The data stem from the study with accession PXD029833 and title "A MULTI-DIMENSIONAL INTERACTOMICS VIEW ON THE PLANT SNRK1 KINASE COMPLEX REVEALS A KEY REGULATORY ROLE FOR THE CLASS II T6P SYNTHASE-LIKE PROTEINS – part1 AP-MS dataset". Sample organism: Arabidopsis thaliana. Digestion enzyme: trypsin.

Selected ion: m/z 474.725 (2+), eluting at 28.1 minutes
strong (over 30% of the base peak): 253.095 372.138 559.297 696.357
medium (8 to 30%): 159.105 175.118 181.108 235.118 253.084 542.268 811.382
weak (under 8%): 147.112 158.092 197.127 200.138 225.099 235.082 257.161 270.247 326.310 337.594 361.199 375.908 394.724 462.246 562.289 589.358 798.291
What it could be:
1. HDHPTWR (confidence 99%)
Mods: none
Elemental formula: C42H57N15O11
Monoisotopic mass: 947.4362 Da
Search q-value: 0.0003
Residues whose order the peaks leave open: none
Labelled peaks: y_1-NH3+ 158.092, y_1+ 175.118, a_2+ 225.099, b_2-H2O+ 235.082, int. HP 235.118, b_2+ 253.095, y_2+ 361.199, b_3-H2O+ 372.138, y_3+ 462.246, y_4-NH3+ 542.268, y_4+ 559.297, y_5+ 696.357, y_6+ 811.382